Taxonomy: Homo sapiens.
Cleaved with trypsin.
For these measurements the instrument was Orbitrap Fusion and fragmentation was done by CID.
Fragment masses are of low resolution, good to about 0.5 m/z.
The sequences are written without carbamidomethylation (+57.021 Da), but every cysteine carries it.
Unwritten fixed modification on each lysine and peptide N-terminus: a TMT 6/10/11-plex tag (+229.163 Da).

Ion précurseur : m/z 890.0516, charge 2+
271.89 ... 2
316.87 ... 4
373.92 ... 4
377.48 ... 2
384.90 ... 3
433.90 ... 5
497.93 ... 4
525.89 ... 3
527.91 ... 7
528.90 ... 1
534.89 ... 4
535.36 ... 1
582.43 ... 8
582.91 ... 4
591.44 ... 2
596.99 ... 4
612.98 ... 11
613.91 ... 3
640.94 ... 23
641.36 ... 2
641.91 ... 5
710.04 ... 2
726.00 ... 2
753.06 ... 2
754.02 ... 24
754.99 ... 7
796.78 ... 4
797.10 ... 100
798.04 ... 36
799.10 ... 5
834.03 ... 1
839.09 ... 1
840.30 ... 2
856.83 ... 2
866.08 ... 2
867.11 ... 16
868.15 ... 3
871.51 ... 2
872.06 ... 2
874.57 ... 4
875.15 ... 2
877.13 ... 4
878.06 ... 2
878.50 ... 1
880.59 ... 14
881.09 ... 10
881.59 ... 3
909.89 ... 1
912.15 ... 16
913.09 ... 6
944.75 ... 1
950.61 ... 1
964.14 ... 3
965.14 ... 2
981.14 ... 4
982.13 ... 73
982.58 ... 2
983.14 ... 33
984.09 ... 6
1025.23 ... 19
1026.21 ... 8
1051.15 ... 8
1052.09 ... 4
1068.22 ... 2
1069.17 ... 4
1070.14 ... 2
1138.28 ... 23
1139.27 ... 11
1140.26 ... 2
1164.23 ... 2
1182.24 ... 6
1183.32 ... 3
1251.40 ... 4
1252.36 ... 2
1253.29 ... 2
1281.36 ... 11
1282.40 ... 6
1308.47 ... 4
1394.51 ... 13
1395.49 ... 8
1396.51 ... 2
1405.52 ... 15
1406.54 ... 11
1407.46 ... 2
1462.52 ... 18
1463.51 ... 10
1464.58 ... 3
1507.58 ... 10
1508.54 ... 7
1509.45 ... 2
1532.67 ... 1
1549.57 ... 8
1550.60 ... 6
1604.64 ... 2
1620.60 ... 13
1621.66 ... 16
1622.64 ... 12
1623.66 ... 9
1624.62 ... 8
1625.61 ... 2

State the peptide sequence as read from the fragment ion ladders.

Precursor record: m/z 890.0516 | charge 2+ | neutral mass 1778.089 Da.

Reading from the C-terminal end, the y series starts at water plus a proton (19.018):
y ion 384.90: +365.88 = a gap that this step does not resolve
y ion 497.93: +113.03 = L/I
y ion 596.99: +99.06 = V
y ion 710.04: +113.05 = L/I
y ion 797.10: +87.06 = S
y ion 912.15: +115.05 = D
y ion 1025.23: +113.08 = L/I
y ion 1138.28: +113.05 = L/I
y ion 1251.40: +113.12 = L/I
y ion 1308.47: +57.07 = G
y ion 1405.52: +97.05 = P
y ion 1462.52: +57.00 = G
From the end of the y ladder to the whole peptide (MH+): 316.58 = S with the terminal +229.16

b series, read from the N-terminus, starting from a proton (1.007):
b1 316.87: +315.86 = S with the terminal +229.16
b2 373.92: +57.05 = G
b4 527.91: +153.99 = maybe G + P; order not shown
b5 640.94: +113.03 = L/I
b6 754.02: +113.08 = L/I
b7 867.11: +113.09 = L/I
b8 982.13: +115.02 = D
b9 1069.17: +87.04 = S
b10 1182.24: +113.07 = L/I
b11 1281.36: +99.12 = V
b12 1394.51: +113.15 = L/I
b13 1507.58: +113.07 = L/I
b14 1604.64: +97.06 = P
Mass difference, last b ion to MH+ minus H2O: 156.45 = R

The matching sequence is SGPGLLIDSLVLLPR, which has a calculated mass of 1778.087 Da. Telling L from I takes more than these masses.

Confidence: 99%
Assigned peaks:
ion	m/z
y7	797.10
b8	982.13
y7 isotope	798.04
b6	754.02
y10	1138.28
b5	640.94
y9	1025.23
y14	1462.52
y8	912.15
b7	867.11
y13	1405.52
precursor-H2O^2	880.59
b12	1394.51
y13 isotope	1406.54
a5	612.98
b11	1281.36
y10 isotope	1139.27
y14 isotope	1463.51
b13	1507.58
y9 isotope	1026.21
b9-H2O	1051.15
b12 isotope	1395.49
b4	527.91
b6 isotope	754.99
b13 isotope	1508.54
y8 isotope	913.09
b11 isotope	1282.40
b10	1182.24
b2	373.92
b9	1069.17
y12	1308.47
y5	596.99
y11	1251.40
b9-H2O isotope	1052.09
b1	316.87
y4	497.93
b7 isotope	868.15
b10 isotope	1183.32
y3	384.90
b8-H2O	964.14
b9 isotope	1070.14
y11 isotope	1252.36
a6	726.00
y6	710.04
b14	1604.64
b8-H2O isotope	965.14
b4 isotope	528.90